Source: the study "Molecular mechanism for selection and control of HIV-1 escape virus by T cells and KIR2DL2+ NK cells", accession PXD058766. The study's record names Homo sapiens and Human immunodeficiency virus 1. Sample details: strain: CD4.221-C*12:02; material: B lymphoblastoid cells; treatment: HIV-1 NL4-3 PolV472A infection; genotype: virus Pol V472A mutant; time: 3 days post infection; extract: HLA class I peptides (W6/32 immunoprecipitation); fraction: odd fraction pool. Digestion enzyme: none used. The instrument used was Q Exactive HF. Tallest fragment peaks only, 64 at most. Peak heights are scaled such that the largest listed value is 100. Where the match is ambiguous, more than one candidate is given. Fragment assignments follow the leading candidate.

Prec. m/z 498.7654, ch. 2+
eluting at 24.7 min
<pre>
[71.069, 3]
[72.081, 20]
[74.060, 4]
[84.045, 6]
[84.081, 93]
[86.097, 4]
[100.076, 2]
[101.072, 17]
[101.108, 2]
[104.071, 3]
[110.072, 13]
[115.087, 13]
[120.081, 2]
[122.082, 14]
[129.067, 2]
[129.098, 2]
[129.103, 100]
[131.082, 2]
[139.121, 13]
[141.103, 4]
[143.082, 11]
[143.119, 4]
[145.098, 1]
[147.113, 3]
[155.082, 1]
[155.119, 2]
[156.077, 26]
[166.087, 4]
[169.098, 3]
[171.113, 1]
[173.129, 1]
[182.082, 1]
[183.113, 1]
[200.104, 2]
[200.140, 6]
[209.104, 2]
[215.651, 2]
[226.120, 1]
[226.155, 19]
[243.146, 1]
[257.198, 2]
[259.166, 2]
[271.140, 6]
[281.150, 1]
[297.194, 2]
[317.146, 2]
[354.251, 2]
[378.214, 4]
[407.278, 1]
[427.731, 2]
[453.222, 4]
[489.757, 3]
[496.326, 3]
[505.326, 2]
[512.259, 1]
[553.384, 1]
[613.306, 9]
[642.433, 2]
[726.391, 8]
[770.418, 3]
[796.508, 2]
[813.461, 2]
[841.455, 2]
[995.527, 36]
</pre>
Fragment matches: 156.08 (y1), 512.26 (y4), 613.31 (y5), 726.39 (y6), 427.73 (y7 2+), 143.08 (b2), 271.14 (b3), 770.42 (b7), 841.46 (b8), 209.10 (y2-H2O), 115.09 (a2), 243.15 (a3), 813.46 (a8), 489.76 (p-H2O 2+), 74.06 (Imm-T), 84.05 (Imm-E-H2O), 86.10 (Imm-L/I), 101.07 (Imm-Q), 110.07 (Imm-H)
Peptide call: AAQITREAH (99%)
PTMs: none
Error: +1.4 ppm
Share of listed intensity explained: 26%
Bonds covered: 6 of 8
Source protein: Translation machinery-associated protein 16 (TMA16, Q96EY4)
Protein positions: 24-32
Protein's organism: Homo sapiens
Observed mass: 995.516 Da
Order taken from the database: R6-E7